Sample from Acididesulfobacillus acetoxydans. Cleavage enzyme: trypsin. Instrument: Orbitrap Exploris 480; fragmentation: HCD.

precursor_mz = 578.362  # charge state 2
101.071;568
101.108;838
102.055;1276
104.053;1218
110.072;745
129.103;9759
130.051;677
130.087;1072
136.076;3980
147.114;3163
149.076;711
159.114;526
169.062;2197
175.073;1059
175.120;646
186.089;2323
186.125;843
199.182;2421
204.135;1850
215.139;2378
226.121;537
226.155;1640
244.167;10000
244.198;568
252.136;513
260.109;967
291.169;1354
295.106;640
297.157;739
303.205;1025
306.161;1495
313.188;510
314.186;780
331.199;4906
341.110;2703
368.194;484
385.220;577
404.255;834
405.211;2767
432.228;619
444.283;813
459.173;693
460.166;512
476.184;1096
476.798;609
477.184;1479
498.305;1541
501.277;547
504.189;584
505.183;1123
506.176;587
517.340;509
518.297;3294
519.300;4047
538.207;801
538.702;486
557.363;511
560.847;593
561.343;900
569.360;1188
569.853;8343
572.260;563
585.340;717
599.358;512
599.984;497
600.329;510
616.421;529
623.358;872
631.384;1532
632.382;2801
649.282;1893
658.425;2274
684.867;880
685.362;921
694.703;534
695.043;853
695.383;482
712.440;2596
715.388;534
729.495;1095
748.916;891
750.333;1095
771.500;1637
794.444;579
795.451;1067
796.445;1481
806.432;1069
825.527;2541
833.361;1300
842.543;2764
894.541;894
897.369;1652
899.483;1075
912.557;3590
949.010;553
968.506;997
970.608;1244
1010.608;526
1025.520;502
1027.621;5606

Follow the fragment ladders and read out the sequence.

Neutral precursor mass: 1154.709 Da, from m/z 578.362 at charge 2+.

With water plus a proton (19.018) as the starting point, the y ladder from the C-terminus reads:
y1 147.114: +128.096 = K
y2 244.167: +97.053 = P
y3 331.199: +87.032 = S
y4 444.283: +113.084 = L/I
y5 557.363: +113.080 = L/I
y6 658.425: +101.062 = T
y7 771.500: +113.075 = L/I
y8 842.543: +71.043 = A
y9 970.608: +128.065 = Q
y10 1027.621: +57.013 = G
From the final y ion to the whole peptide (MH+): 128.10 = K

b ions, from the N-terminus, starting at a proton (1.007):
b2 186.125: +185.118 = possibly G + K (order not shown)
b3 314.186: +128.061 = Q
b4 385.220: +71.034 = A
b5 498.305: +113.085 = L/I
b6 599.358: +101.053 = T
b7 712.440: +113.082 = L/I
b8 825.527: +113.087 = L/I
b9 912.557: +87.030 = S
From the last b ion up to MH+ less water: 225.15 = possibly K + P (order not shown)

Match: KGQAITLISPK, calculated mass 1154.702 Da. Caveat: nothing in these steps tells L from I.

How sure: almost certain, 99%
Peaks accounted for: imm(Q) = 101.071; a1 = 101.108; y1-H2O = 129.103; y1-NH3 = 130.087; y1 = 147.114; internal-GQ = 186.089; b2 = 186.125; internal-IT = 215.139; y2-H2O = 226.155; y2 = 244.167; b3-NH3 = 297.157; y3-H2O = 313.188; b3 = 314.186; y3 = 331.199; b4-NH3 = 368.194; b4 = 385.220; b8-H2O^2 = 404.255; y4 = 444.283; y9-H2O^2 = 476.798; b5 = 498.305; y5 = 557.363; precursor-H2O^2 = 569.360; precursor-NH3^2 = 569.853; b6 = 599.358; y6 = 658.425; b7 = 712.440; y7 = 771.500; b8 = 825.527; y8 = 842.543; b9-H2O = 894.541; b9 = 912.557; y9 = 970.608; y10-NH3 = 1010.608; y10 = 1027.621
Likely co-fragmented peptide: EGGDYIINGSK, 2+, precursor 576.78. Ions: y3 = 291.169; y4 = 405.211; y5 = 518.297; y6 = 631.384; y7 = 794.444